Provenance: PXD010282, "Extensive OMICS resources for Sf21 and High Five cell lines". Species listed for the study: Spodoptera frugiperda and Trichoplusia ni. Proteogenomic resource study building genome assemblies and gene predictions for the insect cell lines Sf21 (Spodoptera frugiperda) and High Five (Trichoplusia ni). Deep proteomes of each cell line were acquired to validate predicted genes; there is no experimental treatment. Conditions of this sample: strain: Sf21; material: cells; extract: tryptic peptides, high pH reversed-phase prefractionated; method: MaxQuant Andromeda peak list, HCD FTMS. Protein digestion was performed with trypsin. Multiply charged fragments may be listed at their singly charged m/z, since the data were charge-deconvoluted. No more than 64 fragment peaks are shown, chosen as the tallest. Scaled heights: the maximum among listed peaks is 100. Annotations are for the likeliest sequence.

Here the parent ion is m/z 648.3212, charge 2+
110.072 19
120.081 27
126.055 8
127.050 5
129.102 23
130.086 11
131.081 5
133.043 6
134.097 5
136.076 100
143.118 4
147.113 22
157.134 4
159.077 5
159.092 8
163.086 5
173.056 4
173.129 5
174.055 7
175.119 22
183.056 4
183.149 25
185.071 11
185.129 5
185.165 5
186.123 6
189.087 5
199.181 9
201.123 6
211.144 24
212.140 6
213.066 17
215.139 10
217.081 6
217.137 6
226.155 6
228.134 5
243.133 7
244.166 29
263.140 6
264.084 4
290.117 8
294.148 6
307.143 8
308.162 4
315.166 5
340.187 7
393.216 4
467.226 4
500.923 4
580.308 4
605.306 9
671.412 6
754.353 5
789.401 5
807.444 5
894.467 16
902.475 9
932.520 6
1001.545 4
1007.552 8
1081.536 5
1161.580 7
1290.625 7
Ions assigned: [(147.113, "y1+ +K"), (244.166, "y2+ +P"), (671.412, "y6+"), (932.520, "y8+ +NF"), (217.081, "b2+ +DT"), (129.102, "y1-H2O+"), (130.086, "y1-NH3+"), (226.155, "y2-H2O+"), (189.087, "a2+"), (120.081, "immonium F")]
Rank 1: DTM[+15.9949]NFLNSLPK
ID confidence: 0.98
Mods: oxidation on M3
Molecular formula: C56H90N14O19S
Calculated monoisotopic mass: 1294.6227 Da
Matched intensity: 22%
Cleavages seen: 5 of 10
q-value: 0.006